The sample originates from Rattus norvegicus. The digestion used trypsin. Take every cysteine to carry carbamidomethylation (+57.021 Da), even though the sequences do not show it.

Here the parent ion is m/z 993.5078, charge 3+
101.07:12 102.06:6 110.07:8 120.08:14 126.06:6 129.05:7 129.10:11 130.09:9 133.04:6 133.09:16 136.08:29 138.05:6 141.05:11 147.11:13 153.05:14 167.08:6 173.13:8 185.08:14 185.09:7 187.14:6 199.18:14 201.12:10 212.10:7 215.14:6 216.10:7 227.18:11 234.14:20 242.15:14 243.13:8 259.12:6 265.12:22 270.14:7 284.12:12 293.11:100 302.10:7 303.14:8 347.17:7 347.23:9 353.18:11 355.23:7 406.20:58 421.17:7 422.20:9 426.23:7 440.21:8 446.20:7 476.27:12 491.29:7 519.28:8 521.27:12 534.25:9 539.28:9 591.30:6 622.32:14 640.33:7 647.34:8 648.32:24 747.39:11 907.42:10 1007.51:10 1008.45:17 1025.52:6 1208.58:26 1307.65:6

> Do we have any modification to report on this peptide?
No modification to report.

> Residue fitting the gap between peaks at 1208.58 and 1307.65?
The difference is 99.07, which corresponds to valine (V), residue mass 99.07.

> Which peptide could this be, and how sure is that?
YELIQPPSASVTLGNTVSLTCVGDELSK (99%)

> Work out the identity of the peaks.
293.11 is b(2), 406.20 is b(3), 136.08 is imm(Y), 1208.58 is y(11), 648.32 is y(6), 265.12 is a(2), 234.14 is y(2), 199.18 is internal-LI-CO, 242.15 is internal-IQ, 147.11 is y(1), 101.07 is imm(Q), 476.27 is y(4), 747.39 is y(7), 353.18 is internal-PPSA, 129.10 is y(1)-H2O, 227.18 is internal-LI, 201.12 is internal-VT, 907.42 is y(8), 539.28 is internal-PPSASV, 130.09 is y(1)-NH3, 347.23 is y(3), 440.21 is internal-PPSAS, 519.28 is b(4), 647.34 is b(5), 243.13 is internal-EL, 173.13 is internal-VT-CO, 491.29 is a(4), 302.10 is internal-GDE, 355.23 is internal-LIQ, 216.10 is internal-NT, 185.09 is internal-PS, 167.08 is internal-PS-H2O, 133.04 is imm(C(cam)), 1307.65 is y(12), 102.06 is imm(E), 591.30 is y(5), 187.14 is internal-TL-CO, 215.14 is internal-TL

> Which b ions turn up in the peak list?
b2, b3, b4 and b5.

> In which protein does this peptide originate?
Ig-like domain-containing protein (A0ABK0M0X0), residues 2 to 29.